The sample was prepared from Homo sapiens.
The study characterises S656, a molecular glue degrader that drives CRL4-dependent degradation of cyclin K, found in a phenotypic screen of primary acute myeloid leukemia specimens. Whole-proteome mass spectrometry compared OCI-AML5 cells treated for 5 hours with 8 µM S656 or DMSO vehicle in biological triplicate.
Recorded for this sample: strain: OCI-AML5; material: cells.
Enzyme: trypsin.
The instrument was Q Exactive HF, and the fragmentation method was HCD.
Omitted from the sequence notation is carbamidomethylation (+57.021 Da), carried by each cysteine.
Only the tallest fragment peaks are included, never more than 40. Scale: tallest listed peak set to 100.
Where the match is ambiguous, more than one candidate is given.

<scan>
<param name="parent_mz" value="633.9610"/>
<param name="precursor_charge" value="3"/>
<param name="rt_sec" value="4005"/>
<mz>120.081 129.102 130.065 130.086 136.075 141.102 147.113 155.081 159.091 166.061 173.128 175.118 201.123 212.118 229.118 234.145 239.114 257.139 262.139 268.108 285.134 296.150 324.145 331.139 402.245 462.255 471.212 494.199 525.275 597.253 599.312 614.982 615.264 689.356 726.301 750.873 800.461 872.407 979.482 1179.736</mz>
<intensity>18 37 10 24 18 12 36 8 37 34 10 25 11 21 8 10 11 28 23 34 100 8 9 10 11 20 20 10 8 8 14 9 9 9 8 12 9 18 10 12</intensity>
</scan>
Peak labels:
m/z 147.113: y1
m/z 262.139: y2
m/z 462.255: y4
m/z 599.312: y5
m/z 872.407: y8
m/z 285.134: b2
m/z 471.212: b3
m/z 615.264: b5
m/z 129.102: y1-H2O
m/z 130.086: y1-NH3
m/z 597.253: b5-H2O
m/z 257.139: a2
m/z 173.128: int(SL-CO)
m/z 201.123: int(SL)
m/z 229.118: int(LD)
m/z 239.114: int(HT)
m/z 296.150: int(HW-CO)
m/z 324.145: int(HW)
m/z 331.139: int(WGS)
m/z 120.081: imm(F)
m/z 159.091: imm(W)
Best candidate: FHWGSLDGQGSEHTVDK [0.99]
PTMs: none | Explained intensity: 63% | Bonds covered: 8 of 16 | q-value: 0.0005 | Termini: one end was not made by the enzyme | Order not shown by the fragments: F1-H2, G4-S5, L6-Q9, G10-E12, T14-V15